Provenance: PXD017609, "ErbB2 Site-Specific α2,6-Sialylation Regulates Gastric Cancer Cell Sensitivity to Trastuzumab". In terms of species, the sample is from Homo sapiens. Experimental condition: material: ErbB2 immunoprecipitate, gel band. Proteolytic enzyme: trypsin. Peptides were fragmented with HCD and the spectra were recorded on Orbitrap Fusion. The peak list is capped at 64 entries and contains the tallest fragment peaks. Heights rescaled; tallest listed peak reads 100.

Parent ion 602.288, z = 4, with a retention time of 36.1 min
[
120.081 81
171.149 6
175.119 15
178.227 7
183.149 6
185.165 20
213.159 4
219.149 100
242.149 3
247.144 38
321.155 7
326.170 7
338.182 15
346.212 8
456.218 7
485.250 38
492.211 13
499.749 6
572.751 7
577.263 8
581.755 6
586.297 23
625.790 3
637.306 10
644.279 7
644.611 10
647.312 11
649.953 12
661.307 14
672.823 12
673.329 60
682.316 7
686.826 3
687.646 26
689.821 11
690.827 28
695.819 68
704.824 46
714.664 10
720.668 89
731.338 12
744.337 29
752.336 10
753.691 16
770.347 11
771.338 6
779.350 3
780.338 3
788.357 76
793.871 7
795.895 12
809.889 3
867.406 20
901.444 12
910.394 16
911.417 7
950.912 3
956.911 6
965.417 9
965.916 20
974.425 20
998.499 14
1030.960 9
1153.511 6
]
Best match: FVVIQNEDLGPASPLDSTFYR + a calcium ion in place of two protons (+37.947 Da) (site open)
Certainty: good
Protein: Receptor tyrosine-protein kinase erbB-2 (ERBB2, P04626)
Position in protein: 986-1006
Neutral mass: 2405.123 Da
Fragment assignments: 120.081: imm(F), 175.119: y1+, 185.165: int(VI-CO), 213.159: int(VI), 219.149: a2+, 242.149: int(IQ), 247.144: b2+, 321.155: y2-NH3+, 326.170: int(PLD), 338.182: y2+, 346.212: b3+, 485.250: y3+, 499.749: y8++, 586.297: y4+, 647.312: y12-NH3++, 673.329: y5+, 770.347: y6-H2O+, 788.357: y6+, 901.444: y7+, 910.394: y16++, 965.916: y17-NH3++, 974.425: y17++, 998.499: y8+, 1030.960: y18++, 1153.511: b10+